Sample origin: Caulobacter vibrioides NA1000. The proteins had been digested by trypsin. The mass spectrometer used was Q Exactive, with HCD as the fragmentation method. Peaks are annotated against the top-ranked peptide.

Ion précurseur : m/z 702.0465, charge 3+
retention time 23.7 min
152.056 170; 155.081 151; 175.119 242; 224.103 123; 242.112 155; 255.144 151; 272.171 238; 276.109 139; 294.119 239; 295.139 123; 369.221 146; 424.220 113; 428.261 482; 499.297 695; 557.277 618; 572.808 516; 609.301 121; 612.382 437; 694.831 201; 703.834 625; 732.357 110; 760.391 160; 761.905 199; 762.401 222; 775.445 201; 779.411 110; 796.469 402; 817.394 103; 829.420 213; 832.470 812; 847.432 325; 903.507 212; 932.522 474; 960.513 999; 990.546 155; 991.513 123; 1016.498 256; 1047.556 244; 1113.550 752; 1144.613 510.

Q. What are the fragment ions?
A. {"y1 +R": 175.119, "y2 +P": 272.171, "y4 +GV": 428.261, "y5 +A": 499.297, "y6 +I": 612.382, "y7 +Y": 775.445, "y8 +G": 832.470, "y9 +A": 903.507, "y11 +GS": 1047.556, "y12 +P": 1144.613, "y12 2+": 572.808, "b6": 760.391, "b7 +S": 847.432, "b7 2+": 424.220, "b8 +L": 960.513, "y2-NH3": 255.144, "b7-H2O": 829.420, "a8": 932.522, "int(PG)": 155.081, "int(PGS-H2O)": 224.103, "int(PGS)": 242.112}

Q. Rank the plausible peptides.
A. YTRIPESLPGSAGYIAGVPR
P(correct): 0.99

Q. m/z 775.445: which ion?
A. Peak m/z 775.445 -> y7: the last 7 residues (YIAGVPR), charge 1+.

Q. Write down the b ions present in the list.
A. b6, b7 and b8.

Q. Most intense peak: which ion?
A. That's b8 at m/z 960.513, in other words the first 8 residues (YTRIPESL), charge 1+.

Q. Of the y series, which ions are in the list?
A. y1, y2, y4, y5, y6, y7, y8, y9, y11 and y12.